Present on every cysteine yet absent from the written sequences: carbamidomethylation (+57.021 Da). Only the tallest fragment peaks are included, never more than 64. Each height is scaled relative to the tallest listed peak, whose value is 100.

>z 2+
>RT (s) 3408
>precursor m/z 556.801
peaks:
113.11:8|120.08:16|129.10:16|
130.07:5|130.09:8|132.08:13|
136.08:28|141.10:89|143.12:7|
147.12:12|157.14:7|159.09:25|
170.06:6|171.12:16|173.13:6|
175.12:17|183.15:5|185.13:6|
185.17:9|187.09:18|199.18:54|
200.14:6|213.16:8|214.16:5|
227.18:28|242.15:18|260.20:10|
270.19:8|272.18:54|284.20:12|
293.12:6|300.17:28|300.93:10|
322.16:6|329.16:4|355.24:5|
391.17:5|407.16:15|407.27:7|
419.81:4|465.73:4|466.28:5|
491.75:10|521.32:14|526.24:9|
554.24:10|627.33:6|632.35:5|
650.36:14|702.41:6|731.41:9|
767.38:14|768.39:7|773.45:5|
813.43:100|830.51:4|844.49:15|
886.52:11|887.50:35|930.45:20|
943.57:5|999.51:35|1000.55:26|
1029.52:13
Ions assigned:
147.12  y1 +K
260.20  y2 +L
407.27  y3 +F
521.32  y4 +N
650.36  y5 +E
813.43  y6 +Y
999.51  y7 +W
300.17  b2 +IW
129.10  y1-18
130.09  y1-17
632.35  y5-18
491.75  y7-17^2+
272.18  a2
391.17  int. ENF
407.16  int. YEN
120.08  immonium F
136.08  immonium Y
159.09  immonium W
Suggested sequence: IWYENFLK
Reliability: 0.99
Mods: none | Chemical formula: C56H77N11O13 | Explained intensity: 41% | Order not shown by the fragments: none

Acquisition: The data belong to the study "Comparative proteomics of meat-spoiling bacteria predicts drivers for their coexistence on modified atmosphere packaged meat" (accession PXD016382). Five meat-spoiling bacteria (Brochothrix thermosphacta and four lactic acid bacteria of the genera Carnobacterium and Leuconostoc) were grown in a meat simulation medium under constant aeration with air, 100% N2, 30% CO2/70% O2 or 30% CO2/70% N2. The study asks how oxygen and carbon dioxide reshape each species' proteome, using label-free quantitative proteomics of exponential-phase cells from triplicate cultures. Sample conditions: material: bacterial cells; medium: meat simulation medium; time: exponential growth phase. Enzymatic digestion was performed using trypsin. The instrument in this experiment was Q Exactive HF-X; ions were fragmented by HCD.